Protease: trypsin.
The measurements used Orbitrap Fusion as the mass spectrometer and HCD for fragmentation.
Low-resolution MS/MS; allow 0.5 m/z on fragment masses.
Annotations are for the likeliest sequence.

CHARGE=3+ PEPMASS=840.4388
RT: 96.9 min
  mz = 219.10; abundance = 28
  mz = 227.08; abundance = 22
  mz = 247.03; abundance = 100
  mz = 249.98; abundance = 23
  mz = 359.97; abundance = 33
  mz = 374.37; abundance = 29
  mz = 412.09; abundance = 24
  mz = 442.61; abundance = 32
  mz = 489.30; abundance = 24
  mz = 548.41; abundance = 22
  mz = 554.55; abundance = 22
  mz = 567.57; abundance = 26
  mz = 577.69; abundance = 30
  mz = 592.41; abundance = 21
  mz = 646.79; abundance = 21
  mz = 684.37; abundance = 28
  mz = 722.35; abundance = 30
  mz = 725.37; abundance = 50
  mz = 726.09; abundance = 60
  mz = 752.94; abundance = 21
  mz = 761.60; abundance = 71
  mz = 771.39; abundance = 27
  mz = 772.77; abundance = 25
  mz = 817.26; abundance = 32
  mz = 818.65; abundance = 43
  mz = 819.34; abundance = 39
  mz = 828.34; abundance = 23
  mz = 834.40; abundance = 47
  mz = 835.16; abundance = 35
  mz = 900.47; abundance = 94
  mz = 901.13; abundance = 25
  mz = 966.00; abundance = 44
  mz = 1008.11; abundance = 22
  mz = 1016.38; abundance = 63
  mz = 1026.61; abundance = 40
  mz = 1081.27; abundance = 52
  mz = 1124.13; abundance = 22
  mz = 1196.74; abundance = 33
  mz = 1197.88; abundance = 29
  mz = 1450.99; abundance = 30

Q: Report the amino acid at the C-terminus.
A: Arginine, R.

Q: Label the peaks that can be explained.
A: 219.10 = a2, 247.03 = b2, 374.37 = y3, 442.61 = b7²⁺ or y8²⁺, 489.30 = b4, 725.37 = y15²⁺, 771.39 = y7, 818.65 = y17²⁺ or b16²⁺, 834.40 = p-H2O³⁺, 900.47 = y18²⁺, 966.00 = y19²⁺, 1016.38 = y20²⁺, 1026.61 = y10, 1196.74 = y12, 1197.88 = y12 13C

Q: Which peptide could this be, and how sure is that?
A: DMIETMYDAPGVGLAAIQIGVAKR [confident, 99%]

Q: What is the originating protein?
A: Peptide deformylase (def, B7KVW5), residues 34 to 57.

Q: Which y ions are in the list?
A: y3, y7, y10, y12, y15, y18, y19 and y20.

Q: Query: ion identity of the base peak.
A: For m/z 247.03, the assignment is b2: the first 2 residues (DM), charge 1+.

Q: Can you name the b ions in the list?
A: b2 and b4.